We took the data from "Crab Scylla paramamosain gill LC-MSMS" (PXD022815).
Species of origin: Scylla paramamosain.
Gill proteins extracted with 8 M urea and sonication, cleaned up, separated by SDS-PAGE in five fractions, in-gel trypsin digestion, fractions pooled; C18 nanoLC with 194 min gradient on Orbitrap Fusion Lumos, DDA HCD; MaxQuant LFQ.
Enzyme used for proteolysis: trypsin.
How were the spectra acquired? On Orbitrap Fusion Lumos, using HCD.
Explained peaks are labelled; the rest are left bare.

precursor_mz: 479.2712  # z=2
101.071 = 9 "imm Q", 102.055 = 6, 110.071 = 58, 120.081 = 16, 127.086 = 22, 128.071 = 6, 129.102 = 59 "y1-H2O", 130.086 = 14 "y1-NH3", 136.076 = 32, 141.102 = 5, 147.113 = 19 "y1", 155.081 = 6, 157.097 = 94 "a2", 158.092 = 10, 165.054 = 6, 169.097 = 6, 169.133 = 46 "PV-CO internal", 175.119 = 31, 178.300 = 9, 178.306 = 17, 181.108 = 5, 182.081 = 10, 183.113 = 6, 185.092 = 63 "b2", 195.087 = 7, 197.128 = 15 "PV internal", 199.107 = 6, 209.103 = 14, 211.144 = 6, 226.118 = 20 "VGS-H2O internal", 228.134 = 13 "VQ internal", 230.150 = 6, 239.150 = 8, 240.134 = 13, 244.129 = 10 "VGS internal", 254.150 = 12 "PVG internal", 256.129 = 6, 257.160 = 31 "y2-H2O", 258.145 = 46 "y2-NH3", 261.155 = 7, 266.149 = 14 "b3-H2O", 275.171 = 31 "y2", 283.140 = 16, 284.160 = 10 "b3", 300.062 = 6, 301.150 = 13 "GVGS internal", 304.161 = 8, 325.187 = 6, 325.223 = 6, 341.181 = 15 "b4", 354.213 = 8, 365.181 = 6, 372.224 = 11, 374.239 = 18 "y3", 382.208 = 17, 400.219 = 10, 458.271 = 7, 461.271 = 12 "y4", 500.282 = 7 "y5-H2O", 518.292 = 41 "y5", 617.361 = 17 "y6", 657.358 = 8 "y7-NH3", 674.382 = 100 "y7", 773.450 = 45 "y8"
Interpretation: SPVGVGSVQK
Estimated confidence: 99%
Theoretical neutral mass: 956.5291 Da; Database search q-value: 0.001; Protein: Ribosomal protein S19e (D2DT22); Residues: 16-25; Organism: Scylla paramamosain; Residues the ladder does not order: S1-P2